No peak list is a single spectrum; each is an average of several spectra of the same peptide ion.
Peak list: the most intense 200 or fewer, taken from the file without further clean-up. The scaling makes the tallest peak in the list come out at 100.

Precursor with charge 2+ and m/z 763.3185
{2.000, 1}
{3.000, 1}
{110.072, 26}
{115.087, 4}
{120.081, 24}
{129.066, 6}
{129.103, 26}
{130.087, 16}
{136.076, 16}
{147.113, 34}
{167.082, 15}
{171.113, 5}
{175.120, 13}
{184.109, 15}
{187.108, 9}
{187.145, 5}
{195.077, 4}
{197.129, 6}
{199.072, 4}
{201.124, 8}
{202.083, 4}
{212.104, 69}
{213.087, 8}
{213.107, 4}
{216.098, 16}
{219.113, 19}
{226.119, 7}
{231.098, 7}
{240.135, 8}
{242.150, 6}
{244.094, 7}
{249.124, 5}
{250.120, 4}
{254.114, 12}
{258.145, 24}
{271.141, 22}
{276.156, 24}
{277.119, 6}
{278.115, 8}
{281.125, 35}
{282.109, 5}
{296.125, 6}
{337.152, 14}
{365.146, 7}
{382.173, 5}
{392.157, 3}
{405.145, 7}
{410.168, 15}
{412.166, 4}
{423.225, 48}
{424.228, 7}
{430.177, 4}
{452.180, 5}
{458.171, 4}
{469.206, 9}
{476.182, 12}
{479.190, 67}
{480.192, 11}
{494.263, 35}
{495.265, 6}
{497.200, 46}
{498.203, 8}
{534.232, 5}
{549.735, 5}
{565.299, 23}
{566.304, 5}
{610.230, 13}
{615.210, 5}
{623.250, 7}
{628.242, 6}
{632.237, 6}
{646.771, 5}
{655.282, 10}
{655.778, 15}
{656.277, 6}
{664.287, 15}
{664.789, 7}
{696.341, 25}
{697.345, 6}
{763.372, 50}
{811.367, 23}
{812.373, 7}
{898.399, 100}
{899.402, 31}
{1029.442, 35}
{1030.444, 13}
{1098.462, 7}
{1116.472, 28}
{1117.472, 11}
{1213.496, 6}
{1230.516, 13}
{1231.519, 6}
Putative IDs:
* Q[-17.0265]SPNSMSDMAAFEK: 99%
Modifications: cyclisation to pyroglutamate on Q1
Monoisotopic mass: 1524.6225 Da
Matched intensity: 72%
Cleavages seen: 12 of 13
Residues the ladder does not order: Q1-S2
Annotation:
mz,ion
120.081,F immonium
129.103,y(1)-H2O
130.087,y(1)-NH3
147.113,y(1)
184.109,int PN-CO
199.072,b(2)
202.083,int NS
212.104,int PN
213.107,int PN 13C
219.113,int AF
249.124,int FE-CO
258.145,y(2)-H2O
276.156,y(2)
277.119,int FE
278.115,b(3)-H2O
296.125,b(3)
382.173,a(4)
392.157,b(4)-H2O
405.145,int SDMA
410.168,b(4)
423.225,y(3)
424.228,y(3) 13C
430.177,int PNSM
469.206,a(5)
479.190,b(5)-H2O
480.192,b(5)-H2O 13C
494.263,y(4)
495.265,y(4) 13C
497.200,b(5)
498.203,b(5) 13C
549.735,y(10)-H2O(2+)
565.299,y(5)
566.304,y(5) 13C
610.230,b(6)-H2O
628.242,b(6)
632.237,int PNSMSD
655.282,y(12)-H2O(2+)
655.778,y(12)-NH3(2+)
656.277,y(12)-NH3(2+) 13C
664.287,y(12)(2+)
664.789,y(12)(2+) 13C
696.341,y(6)
697.345,y(6) 13C
811.367,y(7)
812.373,y(7) 13C
898.399,y(8)
899.402,y(8) 13C
1029.442,y(9)
1030.444,y(9) 13C
1098.462,y(10)-H2O
1116.472,y(10)
1117.472,y(10) 13C
1213.496,y(11)-NH3
1230.516,y(11)
1231.519,y(11) 13C

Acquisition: Species sampled: Escherichia coli. Precursors were fragmented using HCD.